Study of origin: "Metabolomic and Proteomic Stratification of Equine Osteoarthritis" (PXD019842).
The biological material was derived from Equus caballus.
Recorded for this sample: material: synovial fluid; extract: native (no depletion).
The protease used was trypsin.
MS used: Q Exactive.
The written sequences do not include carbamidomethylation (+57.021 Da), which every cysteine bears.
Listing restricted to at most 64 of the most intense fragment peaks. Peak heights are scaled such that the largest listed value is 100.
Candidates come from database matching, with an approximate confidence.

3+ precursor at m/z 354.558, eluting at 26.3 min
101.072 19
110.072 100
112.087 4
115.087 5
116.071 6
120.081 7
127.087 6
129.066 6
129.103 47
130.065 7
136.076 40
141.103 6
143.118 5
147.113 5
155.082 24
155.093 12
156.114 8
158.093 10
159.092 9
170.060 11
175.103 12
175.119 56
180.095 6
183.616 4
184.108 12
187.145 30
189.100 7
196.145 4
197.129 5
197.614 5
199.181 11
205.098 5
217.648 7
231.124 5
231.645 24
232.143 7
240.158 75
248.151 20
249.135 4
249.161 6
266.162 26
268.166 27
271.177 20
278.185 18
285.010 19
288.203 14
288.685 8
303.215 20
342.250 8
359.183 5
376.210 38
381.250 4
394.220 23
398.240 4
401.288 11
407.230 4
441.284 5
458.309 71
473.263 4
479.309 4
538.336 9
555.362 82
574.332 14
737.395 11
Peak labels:
175.12: y1 +R
288.20: y2 +I
401.29: y3 +L
458.31: y4 +G
555.36: y5 +P
278.19: y5++
266.16: b2 +HK
394.22: b3 +Q
197.61: b3++
158.09: y1-NH3
271.18: y2-NH3
441.28: y4-NH3
538.34: y5-NH3
248.15: b2-H2O
249.14: b2-NH3
376.21: b3-H2O
189.10: b3-NH3++
127.09: int(PG-CO)
155.08: int(PG)
268.17: int(IPG)
381.25: int(IPGL)
101.07: immonium Q
110.07: immonium H
112.09: immonium R-NH3
Proposed peptide: HKQIPGLIR - very high, 99%
Chemical formula: C48H84N16O11 | Theoretical neutral mass: 1060.6505 Da | Intensity explained: 55% | Bond coverage: 7 of 8 | Protein: Extracellular matrix protein 1 (ECM1, F6QYS3) | Location: 457-465 | Taxon: Equus caballus | Residues the ladder does not order: H1-K2